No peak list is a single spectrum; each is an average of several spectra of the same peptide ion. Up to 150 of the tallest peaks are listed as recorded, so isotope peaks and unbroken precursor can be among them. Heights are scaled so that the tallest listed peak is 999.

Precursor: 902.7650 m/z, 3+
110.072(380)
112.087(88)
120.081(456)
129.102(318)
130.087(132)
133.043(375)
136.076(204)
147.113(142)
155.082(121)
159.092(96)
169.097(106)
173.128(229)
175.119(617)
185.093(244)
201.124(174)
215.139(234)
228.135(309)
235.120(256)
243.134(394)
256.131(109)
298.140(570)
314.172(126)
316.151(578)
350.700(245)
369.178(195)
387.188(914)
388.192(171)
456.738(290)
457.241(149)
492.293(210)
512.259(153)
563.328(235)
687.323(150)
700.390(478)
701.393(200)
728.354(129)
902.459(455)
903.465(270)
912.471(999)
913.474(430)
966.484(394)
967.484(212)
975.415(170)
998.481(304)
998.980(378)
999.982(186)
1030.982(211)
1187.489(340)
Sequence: DSLALFPHM[Oxidation]ATTAFM[Oxidation]QPDHAGIFR 0.90
Mods: oxidation on M9 and oxidation on M15 | Elemental formula: C121H180N32O35S2 | Matched intensity: 57% | Bond coverage: 7 of 23 | Protein match: Ferroxidase HEPHL1 (HEPHL1, Q6MZM0) | Taxon: Homo sapiens | Residues whose order the peaks leave open: D1-L3, L5-Q16, P17-D18, G21-F23
Peaks accounted for: imm. H 110.07 | imm. R-NH3 112.09 | imm. F 120.08 | internal SL-CO 173.13 | y1 175.12 | internal SL 201.12 | internal PH 235.12 | b3-H2O 298.14 | b3 316.15 | y6++ 350.70 | b4-H2O 369.18 | b4 387.19 | b4 M+1 388.19 | y8++ 456.74 | y8++ M+1 457.24 | y4 492.29 | y9-NH3++ 512.26 | y5 563.33 | y6 700.39 | y6 M+1 701.39 | y8 912.47 | y8 M+1 913.47

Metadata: The sample was prepared from Homo sapiens. Ion dissociation was performed by HCD.